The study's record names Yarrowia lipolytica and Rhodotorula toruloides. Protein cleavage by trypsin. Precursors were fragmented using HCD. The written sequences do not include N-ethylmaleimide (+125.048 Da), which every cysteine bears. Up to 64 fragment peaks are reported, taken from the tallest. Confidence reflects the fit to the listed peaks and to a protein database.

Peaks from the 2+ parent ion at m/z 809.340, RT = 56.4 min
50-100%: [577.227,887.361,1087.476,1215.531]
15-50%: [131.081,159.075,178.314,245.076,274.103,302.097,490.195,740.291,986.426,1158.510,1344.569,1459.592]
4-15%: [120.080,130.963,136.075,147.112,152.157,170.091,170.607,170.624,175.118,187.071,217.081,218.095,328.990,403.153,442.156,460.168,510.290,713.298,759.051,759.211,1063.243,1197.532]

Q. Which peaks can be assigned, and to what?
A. y1 147.112, y3 490.195, y4 577.227, y5 740.291, y6 887.361, y7 986.426, y8 1087.476, y9 1158.510, y10 1215.531, y11 1344.569, y12 1459.592, b2 159.075, b3 274.103, b5 460.168, y10-H2O 1197.532, b5-H2O 442.156, b8-H2O 713.298, a2 131.081, int. AD 187.071, int. DE-CO 217.081, int. DE 245.076, int. DEG 302.097, imm. F 120.080, imm. Y 136.075

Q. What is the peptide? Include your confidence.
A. SADEGATVFYSCDK
Est. probability: 99%

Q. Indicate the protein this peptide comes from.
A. DNA-directed RNA polymerase subunit (RHTO0S_27e01266g, A0A061BHS0, Rhodotorula toruloides), residues 104 to 117; number of other genes with the same peptide: 2.